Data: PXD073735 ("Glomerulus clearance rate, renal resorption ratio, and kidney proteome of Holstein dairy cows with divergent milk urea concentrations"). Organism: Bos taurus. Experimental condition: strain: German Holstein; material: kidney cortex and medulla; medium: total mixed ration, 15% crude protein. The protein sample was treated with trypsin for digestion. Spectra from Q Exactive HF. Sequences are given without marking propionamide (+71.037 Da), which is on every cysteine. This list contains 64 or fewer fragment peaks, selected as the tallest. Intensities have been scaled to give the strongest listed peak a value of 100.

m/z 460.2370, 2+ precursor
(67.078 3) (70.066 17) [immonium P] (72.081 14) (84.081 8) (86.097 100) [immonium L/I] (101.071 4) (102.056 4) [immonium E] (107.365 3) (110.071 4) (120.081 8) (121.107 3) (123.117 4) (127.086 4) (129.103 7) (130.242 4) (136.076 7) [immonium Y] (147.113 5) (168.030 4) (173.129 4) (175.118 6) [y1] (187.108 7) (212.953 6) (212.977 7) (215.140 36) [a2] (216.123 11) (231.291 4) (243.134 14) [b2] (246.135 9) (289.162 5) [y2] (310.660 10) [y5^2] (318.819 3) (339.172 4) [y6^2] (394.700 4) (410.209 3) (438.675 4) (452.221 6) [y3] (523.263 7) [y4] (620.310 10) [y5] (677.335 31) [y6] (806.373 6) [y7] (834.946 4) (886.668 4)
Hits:
1. IEGPAYNR [99%]
Elemental formula: C40H62N12O13 | Theoretical neutral mass: 918.4559 Da | Explained intensity: 65% | Cleavages seen: 7 of 7 | Protein match: Heat shock protein beta-1 (HSPB1, Q3T149) | Residues: 64-71 | Residues the ladder does not order: none